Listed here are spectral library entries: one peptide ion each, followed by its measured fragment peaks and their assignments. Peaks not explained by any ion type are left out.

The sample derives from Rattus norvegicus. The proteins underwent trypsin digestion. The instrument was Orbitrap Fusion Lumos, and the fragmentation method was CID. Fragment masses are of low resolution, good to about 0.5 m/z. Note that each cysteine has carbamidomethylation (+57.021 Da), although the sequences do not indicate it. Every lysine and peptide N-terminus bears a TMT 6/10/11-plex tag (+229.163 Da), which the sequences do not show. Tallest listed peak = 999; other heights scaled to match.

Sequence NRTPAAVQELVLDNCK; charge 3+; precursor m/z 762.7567
376.33	68	y1
536.30	103	y2
598.94	390	b9++
650.29	331	y3
651.27	82	y3 M+1
655.61	757	b10++
705.12	999	b11++
819.23	431	b13++
876.24	120	b14++
878.48	335	y5
879.45	110	y5 M+1
939.59	41	b7
956.33	82	b15++
977.59	153	y6
978.48	42	y6 M+1
1067.59	25	b8
1090.66	59	y7
1196.68	28	b9
1408.90	27	b11
Posterior probability: 99%

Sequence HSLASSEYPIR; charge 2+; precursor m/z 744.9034
339.23	87	a1
367.25	255	b1
385.18	103	y3
454.18	188	b2
548.33	999	y4
567.37	211	b3
638.38	181	b4
725.30	97	b5
851.42	172	y7
922.54	276	y8
923.50	496	b7-H2O
924.55	193	b7-H2O M+1
941.49	636	b7
1035.53	150	y9
1104.61	332	b8
1105.62	472	y10-NH3
1122.60	413	y10
1314.65	129	b10
Posterior probability: 99%

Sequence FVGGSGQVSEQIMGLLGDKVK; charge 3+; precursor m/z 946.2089
376.25	351	y1
416.90	704	y3++
475.30	185	y2
481.38	226	b8++
644.51	350	b11-H2O++ or y8++
677.41	185	b5
710.09	640	b12++
830.69	370	y11++
832.69	383	y3
833.58	154	y3 M+1
862.56	455	b7
863.56	190	b7 M+1
894.99	196	y12++
961.59	475	b8
962.45	290	b8 M+1
988.31	182	y14++
1004.76	999	y5
1005.67	181	y5 M+1
1048.62	274	b9
1080.84	175	y16++
1117.76	487	y6
1124.36	236	y17++
1177.71	235	b10
1181.51	535	y19++
1287.91	446	y8
1305.64	328	b11
1418.89	368	y9 or b12
1549.83	192	b13
Posterior probability: 99%

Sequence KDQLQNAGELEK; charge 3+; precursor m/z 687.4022
351.71	261	b2++
376.26	208	y1
415.81	107	b3++
487.27	85	y2-H2O
505.34	140	y2
536.34	162	b5++
593.40	279	b6++
618.42	206	y3
628.97	285	b7++
648.46	86	b8-H2O++
680.16	65	y10++
681.57	614	parent-H2O+++
722.07	999	b9++
728.34	67	y11-H2O++
804.43	212	y5
842.69	320	b11++
989.55	63	y7
Posterior probability: 99%